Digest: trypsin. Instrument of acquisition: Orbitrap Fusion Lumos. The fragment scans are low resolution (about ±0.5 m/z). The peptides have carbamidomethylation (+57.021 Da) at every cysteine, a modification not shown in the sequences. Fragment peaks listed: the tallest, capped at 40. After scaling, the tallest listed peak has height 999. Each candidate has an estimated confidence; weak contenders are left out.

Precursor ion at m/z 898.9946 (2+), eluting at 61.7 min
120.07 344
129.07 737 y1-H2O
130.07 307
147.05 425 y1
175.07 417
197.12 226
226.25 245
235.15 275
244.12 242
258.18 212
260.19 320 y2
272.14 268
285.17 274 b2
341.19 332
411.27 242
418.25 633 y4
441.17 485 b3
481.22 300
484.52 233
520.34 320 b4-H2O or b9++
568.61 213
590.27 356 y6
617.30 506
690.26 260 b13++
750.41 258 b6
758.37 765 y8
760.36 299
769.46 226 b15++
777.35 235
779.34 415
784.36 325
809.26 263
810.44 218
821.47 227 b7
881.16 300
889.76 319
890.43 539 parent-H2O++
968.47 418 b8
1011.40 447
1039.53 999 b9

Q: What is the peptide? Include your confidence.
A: FHRPVIAFAPAGDGTLK, 99%

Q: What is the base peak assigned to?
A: What appears at m/z 1039.53 is b9, namely the first 9 residues (FHRPVIAFA), charge 1+.

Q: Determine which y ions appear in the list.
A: y1, y2, y4, y6 and y8.

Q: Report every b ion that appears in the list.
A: b2, b3, b6, b7, b8, b9, b13 and b15.

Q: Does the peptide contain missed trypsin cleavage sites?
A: No missed sites.